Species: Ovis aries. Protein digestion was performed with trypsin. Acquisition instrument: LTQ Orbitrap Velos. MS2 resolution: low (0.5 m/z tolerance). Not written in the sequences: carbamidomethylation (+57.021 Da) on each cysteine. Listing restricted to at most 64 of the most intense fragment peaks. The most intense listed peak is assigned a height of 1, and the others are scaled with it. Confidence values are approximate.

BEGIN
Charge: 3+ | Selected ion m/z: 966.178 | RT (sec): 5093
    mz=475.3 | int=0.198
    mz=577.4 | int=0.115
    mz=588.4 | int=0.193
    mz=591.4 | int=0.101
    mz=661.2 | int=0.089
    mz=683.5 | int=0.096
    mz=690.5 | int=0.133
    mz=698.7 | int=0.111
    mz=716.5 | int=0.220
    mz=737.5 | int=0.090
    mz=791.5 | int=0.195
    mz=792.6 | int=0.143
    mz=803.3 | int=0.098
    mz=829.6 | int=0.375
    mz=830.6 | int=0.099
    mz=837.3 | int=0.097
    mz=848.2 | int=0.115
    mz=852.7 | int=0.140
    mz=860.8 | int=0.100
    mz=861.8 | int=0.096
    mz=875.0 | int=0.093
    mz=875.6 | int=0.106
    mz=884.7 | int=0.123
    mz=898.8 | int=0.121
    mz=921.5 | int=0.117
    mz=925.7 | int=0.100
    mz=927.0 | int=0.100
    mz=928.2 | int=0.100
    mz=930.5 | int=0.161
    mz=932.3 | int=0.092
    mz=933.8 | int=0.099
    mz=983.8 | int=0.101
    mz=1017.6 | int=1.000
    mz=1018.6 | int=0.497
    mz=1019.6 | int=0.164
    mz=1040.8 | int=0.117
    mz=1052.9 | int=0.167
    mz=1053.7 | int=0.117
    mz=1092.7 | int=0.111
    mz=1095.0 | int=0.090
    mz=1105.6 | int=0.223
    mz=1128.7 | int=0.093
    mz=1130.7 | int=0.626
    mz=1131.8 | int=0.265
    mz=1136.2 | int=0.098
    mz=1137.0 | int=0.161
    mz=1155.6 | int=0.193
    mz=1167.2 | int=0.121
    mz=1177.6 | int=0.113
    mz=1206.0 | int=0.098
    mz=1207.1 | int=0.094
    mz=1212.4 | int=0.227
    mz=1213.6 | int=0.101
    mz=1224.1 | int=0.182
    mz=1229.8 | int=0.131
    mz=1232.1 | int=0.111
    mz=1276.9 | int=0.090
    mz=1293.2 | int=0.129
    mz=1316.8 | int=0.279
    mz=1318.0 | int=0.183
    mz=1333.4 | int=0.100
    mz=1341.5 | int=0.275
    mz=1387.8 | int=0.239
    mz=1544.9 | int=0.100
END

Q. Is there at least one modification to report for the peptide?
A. No, none to report.

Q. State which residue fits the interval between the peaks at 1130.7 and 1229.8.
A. For a gap of 99.1, the match is valine (V), with residue mass 99.1.

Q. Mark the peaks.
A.
| m/z | ion |
|---|---|
| 475.3 | y5 |
| 588.4 | y6 +L |
| 716.5 | y7 +Q |
| 829.6 | y8 +L |
| 1017.6 | y10 +GM |
| 1130.7 | y11 +L |
| 1229.8 | y12 +V |
| 1316.8 | y13 +S |
| 1387.8 | y14 +A |
| 848.2 | y17++ +HGI |
| 1341.5 | y26++ |
| 1105.6 | b10 |
| 1333.4 | b26++ |
| 830.6 | y8 isotope |
| 1131.8 | y11 isotope |
| 1318.0 | y13 isotope |

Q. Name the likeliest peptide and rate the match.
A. SQPHDNIIISPHGIASVLGMLQLGADGR 99%

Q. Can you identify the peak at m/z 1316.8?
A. m/z 1316.8 is assigned as y13, that is, the last 13 residues (SVLGMLQLGADGR), charge 1+.

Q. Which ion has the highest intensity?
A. Identity of m/z 1017.6: y10 - the last 10 residues (GMLQLGADGR), charge 1+.

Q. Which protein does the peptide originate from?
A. Serpin family E member 2 (SERPINE2, A0AC11C3U7), residues 57 to 84; the same sequence is also encoded elsewhere (other genes: 1).

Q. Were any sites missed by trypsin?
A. It has none.